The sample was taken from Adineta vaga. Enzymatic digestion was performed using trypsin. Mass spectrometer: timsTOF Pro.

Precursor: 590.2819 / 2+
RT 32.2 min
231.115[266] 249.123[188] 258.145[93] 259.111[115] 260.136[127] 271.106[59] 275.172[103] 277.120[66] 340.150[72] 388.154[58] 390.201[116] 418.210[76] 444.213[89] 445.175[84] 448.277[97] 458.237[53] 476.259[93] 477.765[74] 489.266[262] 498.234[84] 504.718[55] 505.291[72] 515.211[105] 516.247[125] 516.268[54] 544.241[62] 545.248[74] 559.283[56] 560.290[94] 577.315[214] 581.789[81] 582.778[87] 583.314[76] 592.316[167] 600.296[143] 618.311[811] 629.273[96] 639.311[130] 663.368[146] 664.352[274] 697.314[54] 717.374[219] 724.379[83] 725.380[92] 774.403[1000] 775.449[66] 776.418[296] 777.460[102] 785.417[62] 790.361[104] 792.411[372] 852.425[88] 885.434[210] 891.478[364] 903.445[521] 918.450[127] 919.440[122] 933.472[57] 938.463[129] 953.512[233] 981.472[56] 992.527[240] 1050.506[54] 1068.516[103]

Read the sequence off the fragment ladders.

Precursor at m/z 590.2819 and 2+, hence neutral mass 1178.549 Da.

y series (read from the C-terminus; start 19.018, water plus a proton):
y2 275.172: +256.154 = possibly K + Q
y3 390.201: +115.029 = D
y4 489.266: +99.065 = V
y5 618.311: +129.045 = E
y6 717.374: +99.063 = V
y7 774.403: +57.029 = G
y8 903.445: +129.042 = E
y9 1050.506: +147.061 = F
From the last y ion to the intact peptide (MH+): 129.05 = E

b series, read from the N-terminus, starting from a proton (1.007):
b2 277.120: +276.113 = possibly E + F
b? 790.361: +513.241 = a gap, not read here
Going from the last b ion to the whole peptide (MH+ minus water): 371.18 = a gap, not read here

These singly charged ions give only part of the sequence: EFEGVEVD(256.154 Da).

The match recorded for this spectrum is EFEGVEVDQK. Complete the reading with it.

QK weighs 256.154, for the gap of 256.154.
Peptide mass: 1178.546 Da (calculated).

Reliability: very high
Marked peaks:
- 249.123: a2
- 258.145: y2-NH3
- 259.111: b2-H2O
- 275.172: y2
- 277.120: b2
- 388.154: b3-H2O
- 390.201: y3
- 445.175: b4-H2O
- 489.266: y4
- 544.241: b5-H2O
- 600.296: y5-H2O
- 618.311: y5
- 717.374: y6
- 774.403: y7
- 790.361: b7
- 885.434: y8-H2O
- 903.445: y8
- 1050.506: y9